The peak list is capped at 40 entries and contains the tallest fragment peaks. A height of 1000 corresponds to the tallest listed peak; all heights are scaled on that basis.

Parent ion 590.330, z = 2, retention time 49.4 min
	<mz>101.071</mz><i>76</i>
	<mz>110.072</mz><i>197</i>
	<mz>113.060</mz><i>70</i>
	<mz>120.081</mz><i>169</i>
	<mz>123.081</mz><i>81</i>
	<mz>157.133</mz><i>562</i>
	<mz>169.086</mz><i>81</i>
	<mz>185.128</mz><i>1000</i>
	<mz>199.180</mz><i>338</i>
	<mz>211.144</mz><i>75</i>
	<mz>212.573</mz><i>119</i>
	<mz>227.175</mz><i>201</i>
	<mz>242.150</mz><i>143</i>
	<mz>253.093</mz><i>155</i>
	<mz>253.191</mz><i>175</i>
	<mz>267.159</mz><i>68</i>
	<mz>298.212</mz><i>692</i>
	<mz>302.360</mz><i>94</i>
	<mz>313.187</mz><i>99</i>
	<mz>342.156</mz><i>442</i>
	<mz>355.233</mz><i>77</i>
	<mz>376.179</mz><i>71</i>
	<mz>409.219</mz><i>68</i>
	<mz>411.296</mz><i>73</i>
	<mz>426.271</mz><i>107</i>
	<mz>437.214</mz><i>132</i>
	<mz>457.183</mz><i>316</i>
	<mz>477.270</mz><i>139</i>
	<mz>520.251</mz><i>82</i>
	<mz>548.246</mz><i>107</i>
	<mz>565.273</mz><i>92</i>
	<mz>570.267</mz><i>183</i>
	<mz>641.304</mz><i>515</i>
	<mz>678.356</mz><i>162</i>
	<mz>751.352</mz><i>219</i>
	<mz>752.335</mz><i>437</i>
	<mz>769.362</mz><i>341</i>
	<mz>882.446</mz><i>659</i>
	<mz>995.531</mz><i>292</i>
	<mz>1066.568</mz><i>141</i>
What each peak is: y2 (342.156); y3 (457.183); y4 (570.267); y5 (641.304); y6 (769.362); y7 (882.446); y8 (995.531); y9 (1066.568); b2 (185.128); b3 (298.212); b4 (411.296); y6-H2O (751.352); y6-NH3 (752.335); y6-H2O^2 (376.179); a2 (157.133); IL-CO internal (199.180); IL internal (227.175); LQ internal (242.150); DH internal (253.093); LQA internal (313.187); ILQ internal (355.233); AILQ internal (426.271); AIDH internal (437.214); immonium Q (101.071); immonium H (110.072)
Suggested sequence: LAILQAIDHW, near certain
PTMs: none
Formula: C56H86N14O14
Calculated monoisotopic mass: 1178.6448 Da
Share of listed intensity explained: 83%
Cleavages seen: 8 of 9
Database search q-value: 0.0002
Precursor neutral mass: 1178.645 Da
Specificity: one end was not made by the enzyme
Residues the ladder does not order: H9-W10

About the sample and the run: Origin (species): Legionella pneumophila. The sample was digested using trypsin. The mass spectrometer used was Q Exactive, with HCD as the fragmentation method.